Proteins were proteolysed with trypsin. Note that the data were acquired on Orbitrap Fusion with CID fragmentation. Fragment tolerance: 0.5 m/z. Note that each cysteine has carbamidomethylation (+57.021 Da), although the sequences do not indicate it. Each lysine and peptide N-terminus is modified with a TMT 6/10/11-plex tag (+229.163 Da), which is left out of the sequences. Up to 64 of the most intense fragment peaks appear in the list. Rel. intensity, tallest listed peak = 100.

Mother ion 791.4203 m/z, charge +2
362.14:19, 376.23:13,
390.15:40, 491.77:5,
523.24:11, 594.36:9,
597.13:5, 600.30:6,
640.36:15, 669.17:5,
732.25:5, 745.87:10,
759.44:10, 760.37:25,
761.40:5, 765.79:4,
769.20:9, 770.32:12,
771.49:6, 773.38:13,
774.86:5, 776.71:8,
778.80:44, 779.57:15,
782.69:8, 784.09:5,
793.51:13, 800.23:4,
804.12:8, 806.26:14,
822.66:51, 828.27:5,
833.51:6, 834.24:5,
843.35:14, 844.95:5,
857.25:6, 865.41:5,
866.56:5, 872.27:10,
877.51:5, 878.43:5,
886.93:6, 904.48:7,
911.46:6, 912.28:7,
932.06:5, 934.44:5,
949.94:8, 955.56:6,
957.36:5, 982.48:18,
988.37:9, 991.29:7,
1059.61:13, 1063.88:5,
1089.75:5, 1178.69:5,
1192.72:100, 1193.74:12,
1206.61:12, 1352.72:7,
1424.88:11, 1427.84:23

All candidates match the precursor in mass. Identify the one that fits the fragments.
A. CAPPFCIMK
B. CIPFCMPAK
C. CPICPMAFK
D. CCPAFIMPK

C
The number of matched b and y ions is 5 for A, 8 for B, 15 for C and 6 for D.

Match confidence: 99%
Fragment annotation: y1 (376.23) | y2 (523.24) | y3 (594.36) | y5 (822.66) | y6 (982.48) | y6++ (491.77) | y8 (1192.72) | b1 (390.15) | b3 (600.30) | b4 (760.37) | b5 (857.25) | b6 (988.37) | b7 (1059.61) | b8 (1206.61) | a1 (362.14) | b4 iso1 (761.40) | y8 iso1 (1193.74)